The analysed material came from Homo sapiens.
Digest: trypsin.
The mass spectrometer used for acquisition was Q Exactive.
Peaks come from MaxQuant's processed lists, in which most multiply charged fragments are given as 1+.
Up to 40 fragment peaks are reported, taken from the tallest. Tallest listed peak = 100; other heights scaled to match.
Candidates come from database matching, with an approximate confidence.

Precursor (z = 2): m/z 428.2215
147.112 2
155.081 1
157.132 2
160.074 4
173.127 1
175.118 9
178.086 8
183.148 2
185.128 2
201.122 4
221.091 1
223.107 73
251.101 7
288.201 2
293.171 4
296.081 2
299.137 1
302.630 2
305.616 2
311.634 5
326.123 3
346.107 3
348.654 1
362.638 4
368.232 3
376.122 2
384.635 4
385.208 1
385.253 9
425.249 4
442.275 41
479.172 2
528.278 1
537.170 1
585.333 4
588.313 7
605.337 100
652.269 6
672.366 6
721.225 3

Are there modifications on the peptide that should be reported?
No, nothing to report.

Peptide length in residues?
Its length is 7 residues.

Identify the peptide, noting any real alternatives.
SYYGPLR (firm, 99%)

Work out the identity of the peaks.
605.337: y5+, 223.107: a2+, 442.275: y4+, 175.118: y1+, 385.253: y3+, 251.101: b2+, 588.313: y5-NH3+, 425.249: y4-NH3+, 288.201: y2+, 221.091: internal-YG, 155.081: internal-GP

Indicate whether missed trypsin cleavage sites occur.
The peptide contains none.

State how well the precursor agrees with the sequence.
The calculated m/z comes out at 428.2216, for an error of -0.2 ppm.

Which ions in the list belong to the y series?
y1, y2, y3, y4 and y5.